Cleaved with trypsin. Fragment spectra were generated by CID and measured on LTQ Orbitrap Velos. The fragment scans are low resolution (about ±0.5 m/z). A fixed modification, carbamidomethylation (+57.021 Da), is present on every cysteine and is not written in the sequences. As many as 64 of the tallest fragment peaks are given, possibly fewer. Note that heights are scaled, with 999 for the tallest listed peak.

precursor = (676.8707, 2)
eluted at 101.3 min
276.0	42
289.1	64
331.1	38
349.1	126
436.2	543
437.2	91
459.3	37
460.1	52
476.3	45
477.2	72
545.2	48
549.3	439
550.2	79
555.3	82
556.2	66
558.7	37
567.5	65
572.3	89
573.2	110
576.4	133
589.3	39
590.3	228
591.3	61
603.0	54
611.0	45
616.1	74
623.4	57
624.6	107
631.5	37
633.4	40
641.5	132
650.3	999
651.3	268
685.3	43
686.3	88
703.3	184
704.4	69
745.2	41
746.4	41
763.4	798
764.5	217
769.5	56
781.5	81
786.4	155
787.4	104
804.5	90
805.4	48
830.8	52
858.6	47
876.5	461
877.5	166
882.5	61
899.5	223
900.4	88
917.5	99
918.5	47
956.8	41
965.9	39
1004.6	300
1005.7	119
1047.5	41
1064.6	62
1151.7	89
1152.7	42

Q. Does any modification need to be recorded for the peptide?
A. No modification to report.

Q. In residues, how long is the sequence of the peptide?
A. Peptide length = 11 residues.

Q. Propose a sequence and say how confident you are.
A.
1. NSFQLLTIFNR (99%)

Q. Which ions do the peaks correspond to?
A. y_2 (289.1); b_3-H2O (331.1); b_3 (349.1); y_3 (436.2); y_3 M+1 (437.2); b_4-H2O (459.3); b_4-NH3 (460.1); b_4 (477.2); y_4 (549.3); y_4 M+1 (550.2); b_5-H2O (572.3); b_5-NH3 (573.2); y_9^2+ (576.4); b_5 (590.3); b_5 M+1 (591.3); y_5 (650.3); y_5 M+1 (651.3); b_6-H2O (685.3); b_6-NH3 (686.3); b_6 (703.3); b_6 M+1 (704.4); y_6-NH3 (746.4); y_6 (763.4); y_6 M+1 (764.5); b_7-H2O (786.4); b_7 (804.5); b_7 M+1 (805.4); y_7-H2O (858.6); y_7 (876.5); y_7 M+1 (877.5); b_8-H2O (899.5); b_8 (917.5); b_8 M+1 (918.5); y_8 (1004.6); y_8 M+1 (1005.7); b_9-NH3 (1047.5); b_9 (1064.6); y_9 (1151.7); y_9 M+1 (1152.7)

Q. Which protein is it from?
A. DNA topoisomerase (ATP-hydrolyzing) (gyrB, Q601D2, Mesomycoplasma hyopneumoniae), residues 181 to 191.

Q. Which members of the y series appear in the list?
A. y2, y3, y4, y5, y6, y7, y8 and y9.

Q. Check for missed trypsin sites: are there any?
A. None present.

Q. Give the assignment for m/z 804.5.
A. Ion: b_7. m/z: 804.5. Corresponds to the first 7 residues (NSFQLLT), charge 1+.